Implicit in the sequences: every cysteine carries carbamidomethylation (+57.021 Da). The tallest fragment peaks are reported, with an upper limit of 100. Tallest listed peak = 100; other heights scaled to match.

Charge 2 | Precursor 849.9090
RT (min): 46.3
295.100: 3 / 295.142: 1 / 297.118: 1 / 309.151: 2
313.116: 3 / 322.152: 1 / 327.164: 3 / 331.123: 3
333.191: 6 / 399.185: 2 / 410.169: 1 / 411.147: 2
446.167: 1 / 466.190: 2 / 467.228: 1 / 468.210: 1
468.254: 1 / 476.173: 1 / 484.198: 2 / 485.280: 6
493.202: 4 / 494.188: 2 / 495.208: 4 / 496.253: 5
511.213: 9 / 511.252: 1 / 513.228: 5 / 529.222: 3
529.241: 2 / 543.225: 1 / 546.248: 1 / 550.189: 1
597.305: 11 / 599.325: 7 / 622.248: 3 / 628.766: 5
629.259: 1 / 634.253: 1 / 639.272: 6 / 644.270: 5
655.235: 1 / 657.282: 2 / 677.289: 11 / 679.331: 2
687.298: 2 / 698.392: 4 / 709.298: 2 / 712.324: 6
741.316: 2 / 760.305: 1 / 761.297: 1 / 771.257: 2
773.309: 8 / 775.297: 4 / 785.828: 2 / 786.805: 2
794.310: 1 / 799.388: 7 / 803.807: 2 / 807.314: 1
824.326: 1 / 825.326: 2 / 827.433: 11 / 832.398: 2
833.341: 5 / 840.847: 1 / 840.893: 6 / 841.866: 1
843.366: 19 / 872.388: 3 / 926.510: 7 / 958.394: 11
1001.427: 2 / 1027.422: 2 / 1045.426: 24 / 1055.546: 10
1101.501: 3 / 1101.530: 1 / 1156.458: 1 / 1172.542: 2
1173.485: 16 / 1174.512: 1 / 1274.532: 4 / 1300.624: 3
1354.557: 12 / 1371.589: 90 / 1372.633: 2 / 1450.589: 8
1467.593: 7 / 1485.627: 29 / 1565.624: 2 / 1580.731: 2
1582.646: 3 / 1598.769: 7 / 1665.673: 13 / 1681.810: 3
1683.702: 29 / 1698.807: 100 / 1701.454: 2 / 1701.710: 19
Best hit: TPAENMEVEVNPGGVR
Match confidence: 0.90
PTMs: none
Molecular formula: C70H115N21O26S
Theoretical neutral mass: 1697.8043 Da
Precursor mass error: -0.5 ppm
Bonds covered: 9 of 15
Order not shown by the fragments: P2-E4, P12-R16
What each peak is: 399.19 (b4); 468.25 (y5-NH3); 485.28 (y5); 513.23 (b5); 599.33 (y6); 644.27 (b6); 698.39 (y7); 773.31 (b7); 799.39 (y15 2+); 827.43 (y8); 840.89 (prec-H2O 2+); 872.39 (b8); 926.51 (y9); 1001.43 (b9); 1055.55 (y10); 1300.62 (y12); 1580.73 (y15-NH3); 1698.81 (prec)

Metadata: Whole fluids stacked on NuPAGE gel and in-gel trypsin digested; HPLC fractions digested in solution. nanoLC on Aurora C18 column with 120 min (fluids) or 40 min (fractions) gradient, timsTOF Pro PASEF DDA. Peptides were generated by digestion with trypsin. Spectra were acquired on timsTOF Pro.